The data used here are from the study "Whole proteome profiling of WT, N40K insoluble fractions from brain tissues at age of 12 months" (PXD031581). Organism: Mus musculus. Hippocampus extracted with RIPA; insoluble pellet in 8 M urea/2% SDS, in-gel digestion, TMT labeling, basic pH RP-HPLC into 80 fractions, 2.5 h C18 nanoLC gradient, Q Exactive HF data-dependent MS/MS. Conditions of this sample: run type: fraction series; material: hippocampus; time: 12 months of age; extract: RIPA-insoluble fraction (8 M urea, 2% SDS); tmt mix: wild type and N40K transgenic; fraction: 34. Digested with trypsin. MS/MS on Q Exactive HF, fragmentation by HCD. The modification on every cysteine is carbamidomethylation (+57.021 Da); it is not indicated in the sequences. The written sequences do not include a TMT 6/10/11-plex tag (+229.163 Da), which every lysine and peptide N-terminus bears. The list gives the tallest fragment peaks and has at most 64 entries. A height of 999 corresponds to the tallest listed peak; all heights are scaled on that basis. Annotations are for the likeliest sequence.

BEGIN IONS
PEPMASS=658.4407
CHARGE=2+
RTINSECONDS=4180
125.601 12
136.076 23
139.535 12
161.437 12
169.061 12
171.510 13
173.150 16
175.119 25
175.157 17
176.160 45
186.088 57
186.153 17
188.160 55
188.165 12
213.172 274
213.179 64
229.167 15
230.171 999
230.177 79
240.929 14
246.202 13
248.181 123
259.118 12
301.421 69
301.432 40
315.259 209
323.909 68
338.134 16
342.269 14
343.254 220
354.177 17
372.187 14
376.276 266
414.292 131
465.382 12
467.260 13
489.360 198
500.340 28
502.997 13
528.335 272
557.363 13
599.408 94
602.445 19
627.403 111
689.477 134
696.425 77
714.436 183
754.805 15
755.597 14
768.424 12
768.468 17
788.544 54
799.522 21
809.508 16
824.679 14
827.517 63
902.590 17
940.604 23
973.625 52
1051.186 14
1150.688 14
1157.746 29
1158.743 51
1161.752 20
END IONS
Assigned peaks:
376.276 y1
489.360 y2
602.445 y3
689.477 y4
788.544 y5
902.590 y6
973.625 y7
343.254 b1
414.292 b2
528.335 b3
627.403 b4
714.436 b5
827.517 b6
940.604 b7
696.425 b5-H2O
809.508 b6-H2O
315.259 a1
500.340 a3
599.408 a4
799.522 a6
186.088 int. AN
372.187 int. ANVS
230.171 whole tag
Leading candidate: IANVSILK
Confidence: 99%
Theoretical neutral mass: 1314.8641 Da
Explained intensity: 71%
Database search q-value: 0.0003
Protein match: Vacuolar protein sorting-associated protein 33B (Vps33b, P59016)
Position in protein: 52-59
Protein's organism: Mus musculus
Measured neutral mass: 1314.867 Da